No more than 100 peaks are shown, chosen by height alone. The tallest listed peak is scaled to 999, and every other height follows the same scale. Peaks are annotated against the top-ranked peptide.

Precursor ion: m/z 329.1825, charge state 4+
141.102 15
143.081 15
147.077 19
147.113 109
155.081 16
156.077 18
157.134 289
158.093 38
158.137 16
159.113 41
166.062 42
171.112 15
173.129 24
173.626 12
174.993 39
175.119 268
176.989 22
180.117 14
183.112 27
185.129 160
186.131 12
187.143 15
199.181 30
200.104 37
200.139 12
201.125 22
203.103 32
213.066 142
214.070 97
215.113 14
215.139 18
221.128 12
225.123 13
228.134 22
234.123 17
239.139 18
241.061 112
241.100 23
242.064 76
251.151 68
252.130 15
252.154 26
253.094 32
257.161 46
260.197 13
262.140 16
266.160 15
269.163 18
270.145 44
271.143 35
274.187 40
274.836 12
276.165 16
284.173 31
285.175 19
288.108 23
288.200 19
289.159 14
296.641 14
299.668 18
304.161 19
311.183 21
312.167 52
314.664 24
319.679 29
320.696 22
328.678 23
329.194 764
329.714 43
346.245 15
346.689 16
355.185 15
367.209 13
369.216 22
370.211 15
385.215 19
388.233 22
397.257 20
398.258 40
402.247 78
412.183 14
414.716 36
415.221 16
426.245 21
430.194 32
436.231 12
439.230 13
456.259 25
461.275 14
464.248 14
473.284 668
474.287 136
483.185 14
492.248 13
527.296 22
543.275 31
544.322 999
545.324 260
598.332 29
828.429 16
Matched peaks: 147.113: y1, 346.245: y3, 173.626: y3++, 461.275: y4, 598.332: y5, 299.668: y5++, 828.429: y7, 414.716: y7++, 464.248: y8++, 201.125: b2, 355.185: y6-H2O++, 183.112: b2-H2O, 270.145: b3-H2O, 369.216: b4-H2O, 173.129: a2, 415.221: y7++ iso1
Peptide call: LSSVVTEHDAKK
Confidence: 90%
Modified residues: none; Molecular formula: C56H96N16O20; Error: +1.7 ppm; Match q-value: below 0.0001; Order taken from the database: L1-S2, S3-V4, T6-E7, A10-K11

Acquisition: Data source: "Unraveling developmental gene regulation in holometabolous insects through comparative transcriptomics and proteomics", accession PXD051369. The origin of the sample is Bombyx mori. Recorded for this sample: material: whole animal; time: pupa, day 3 post-pupation; stage: pupa. Digestion protease: trypsin. The instrument was Orbitrap Exploris 480, and the fragmentation method was HCD.